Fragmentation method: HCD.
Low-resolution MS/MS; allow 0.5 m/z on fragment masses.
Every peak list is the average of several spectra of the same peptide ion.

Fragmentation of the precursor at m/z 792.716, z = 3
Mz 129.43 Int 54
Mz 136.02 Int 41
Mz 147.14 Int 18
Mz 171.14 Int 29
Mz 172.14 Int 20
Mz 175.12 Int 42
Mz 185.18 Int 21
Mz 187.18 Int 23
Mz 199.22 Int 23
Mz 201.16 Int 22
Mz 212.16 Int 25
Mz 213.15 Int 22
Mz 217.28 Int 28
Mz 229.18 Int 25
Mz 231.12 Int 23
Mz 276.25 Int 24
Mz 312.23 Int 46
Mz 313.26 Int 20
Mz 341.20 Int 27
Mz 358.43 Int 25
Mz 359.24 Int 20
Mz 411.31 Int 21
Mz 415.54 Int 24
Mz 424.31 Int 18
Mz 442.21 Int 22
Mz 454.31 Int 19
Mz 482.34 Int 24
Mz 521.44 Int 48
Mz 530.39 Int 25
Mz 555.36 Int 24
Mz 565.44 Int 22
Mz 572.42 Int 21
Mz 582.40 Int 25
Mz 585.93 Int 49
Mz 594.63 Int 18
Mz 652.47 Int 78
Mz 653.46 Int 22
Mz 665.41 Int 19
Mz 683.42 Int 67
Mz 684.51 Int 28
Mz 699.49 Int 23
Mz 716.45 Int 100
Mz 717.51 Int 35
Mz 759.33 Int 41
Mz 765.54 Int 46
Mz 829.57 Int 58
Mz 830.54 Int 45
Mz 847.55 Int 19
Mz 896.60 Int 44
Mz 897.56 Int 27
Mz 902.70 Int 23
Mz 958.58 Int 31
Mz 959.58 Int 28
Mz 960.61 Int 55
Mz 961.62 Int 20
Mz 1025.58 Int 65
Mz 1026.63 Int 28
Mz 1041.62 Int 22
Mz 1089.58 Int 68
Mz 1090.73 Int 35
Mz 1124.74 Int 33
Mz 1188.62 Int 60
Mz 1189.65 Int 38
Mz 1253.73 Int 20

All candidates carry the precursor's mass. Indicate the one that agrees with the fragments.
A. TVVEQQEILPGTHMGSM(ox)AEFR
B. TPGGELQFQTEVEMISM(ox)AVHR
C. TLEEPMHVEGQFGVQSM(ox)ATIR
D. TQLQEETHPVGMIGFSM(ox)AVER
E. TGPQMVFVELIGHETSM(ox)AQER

B. Counting the matched b and y ions gives 3 for A, 20 for B, 6 for C, 4 for D and 2 for E.

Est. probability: 0.99
Explained peaks:
m/z 171.14: a2
m/z 175.12: y1
m/z 199.22: b2
m/z 312.23: y2
m/z 411.31: y3
m/z 415.54: y7^2+
m/z 424.31: b5-18
m/z 442.21: b5
m/z 482.34: y4
m/z 521.44: b10-18^2+
m/z 530.39: b10^2+
m/z 555.36: b6
m/z 565.44: y14^3+
m/z 585.93: b11-18^2+ or y10-18^2+
m/z 665.41: b7-18
m/z 683.42: b7
m/z 684.51: b7 isotope
m/z 716.45: y6
m/z 717.51: y6 isotope
m/z 759.33: y20^3+
m/z 829.57: y7
m/z 847.55: y14^2+
m/z 902.70: y15-18^2+
m/z 958.58: b9
m/z 960.61: y8
m/z 961.62: y8 isotope
m/z 1041.62: b10-18
m/z 1089.58: y9
m/z 1090.73: y9 isotope
m/z 1188.62: y10 or b11